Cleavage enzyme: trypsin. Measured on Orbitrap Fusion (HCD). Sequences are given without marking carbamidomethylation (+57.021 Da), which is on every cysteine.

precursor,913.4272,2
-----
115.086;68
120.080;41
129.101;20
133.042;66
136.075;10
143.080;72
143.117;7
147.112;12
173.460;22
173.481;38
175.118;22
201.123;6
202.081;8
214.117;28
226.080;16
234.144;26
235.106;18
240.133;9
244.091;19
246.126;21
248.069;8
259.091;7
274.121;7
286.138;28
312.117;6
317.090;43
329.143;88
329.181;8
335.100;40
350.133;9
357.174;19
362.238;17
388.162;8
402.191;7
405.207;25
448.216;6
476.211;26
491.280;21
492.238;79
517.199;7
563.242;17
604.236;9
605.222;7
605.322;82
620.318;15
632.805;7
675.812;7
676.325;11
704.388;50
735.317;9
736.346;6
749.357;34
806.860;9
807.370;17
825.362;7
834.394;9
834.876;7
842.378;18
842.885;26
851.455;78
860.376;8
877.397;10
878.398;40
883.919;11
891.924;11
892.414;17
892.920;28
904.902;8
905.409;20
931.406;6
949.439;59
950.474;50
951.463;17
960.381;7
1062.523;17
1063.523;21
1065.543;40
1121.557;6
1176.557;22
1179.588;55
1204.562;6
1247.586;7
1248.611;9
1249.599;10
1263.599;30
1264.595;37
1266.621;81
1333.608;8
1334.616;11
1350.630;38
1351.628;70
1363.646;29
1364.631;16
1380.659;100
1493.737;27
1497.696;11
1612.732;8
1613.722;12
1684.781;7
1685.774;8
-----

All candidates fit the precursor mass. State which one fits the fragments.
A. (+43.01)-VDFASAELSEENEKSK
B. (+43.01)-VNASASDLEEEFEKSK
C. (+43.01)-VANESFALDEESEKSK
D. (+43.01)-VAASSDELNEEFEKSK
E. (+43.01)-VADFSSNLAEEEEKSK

E, which is (+43.01)-VADFSSNLAEEEEKSK.

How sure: fairly confident
Ion assignments: a1 115.086; imm(F) 120.080; y1-H2O 129.101; b1 143.080; y1 147.112; b2 214.117; y2 234.144; b3 329.143; int. DFS 350.133; y3 362.238; a4 448.216; b4 476.211; y4 491.280; b5 563.242; y5 620.318; y12^2 675.812; y6 749.357; y14^2 806.860; y15^2 842.378; y15^2 iso1 842.885; b8-NH3 860.376; b8 877.397; y7 878.398; precursor-NH3^2 904.902; b9-NH3 931.406; y8 949.439; y9 1062.523; y9 iso1 1063.523; y10 1176.557; y11 1263.599; y11 iso1 1264.595; y12-NH3 1333.608; y12-NH3 iso1 1334.616; y12 1350.630; y13 1497.696; y14 1612.732; y14 iso1 1613.722